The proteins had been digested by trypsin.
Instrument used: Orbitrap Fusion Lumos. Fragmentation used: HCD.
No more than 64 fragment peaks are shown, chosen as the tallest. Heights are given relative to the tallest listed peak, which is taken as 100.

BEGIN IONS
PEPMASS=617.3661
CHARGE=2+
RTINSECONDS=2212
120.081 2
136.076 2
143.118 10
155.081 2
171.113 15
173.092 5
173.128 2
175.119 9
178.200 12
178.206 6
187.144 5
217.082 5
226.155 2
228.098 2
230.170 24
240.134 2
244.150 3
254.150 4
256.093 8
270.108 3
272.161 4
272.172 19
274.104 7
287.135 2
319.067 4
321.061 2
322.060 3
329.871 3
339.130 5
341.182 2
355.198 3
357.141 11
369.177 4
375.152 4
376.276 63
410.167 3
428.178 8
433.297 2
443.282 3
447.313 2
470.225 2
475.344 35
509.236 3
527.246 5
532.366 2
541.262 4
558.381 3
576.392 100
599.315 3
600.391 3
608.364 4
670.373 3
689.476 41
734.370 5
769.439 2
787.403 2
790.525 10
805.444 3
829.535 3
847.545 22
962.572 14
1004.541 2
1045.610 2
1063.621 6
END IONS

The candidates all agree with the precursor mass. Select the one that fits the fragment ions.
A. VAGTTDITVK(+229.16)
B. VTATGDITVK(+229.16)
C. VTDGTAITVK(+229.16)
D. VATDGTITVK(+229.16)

The answer is D, VATDGTITVK(+229.16).

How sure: secure
Peak assignments:
mz,ion
143.118,a2
155.081,int. AT-H2O
171.113,b2
173.092,int. AT
217.082,int. TD
230.170,whole tag
254.150,b3-H2O
256.093,int. TDG-H2O
272.161,b3
274.104,int. TDG
369.177,b4-H2O
375.152,int. TDGT
376.276,y1
475.344,y2
527.246,b6-H2O
558.381,y3-H2O
576.392,y3
608.364,precursor-H2O^2+
689.476,y4
790.525,y5
829.535,y6-H2O
847.545,y6
962.572,y7
1045.610,y8-H2O
1063.621,y8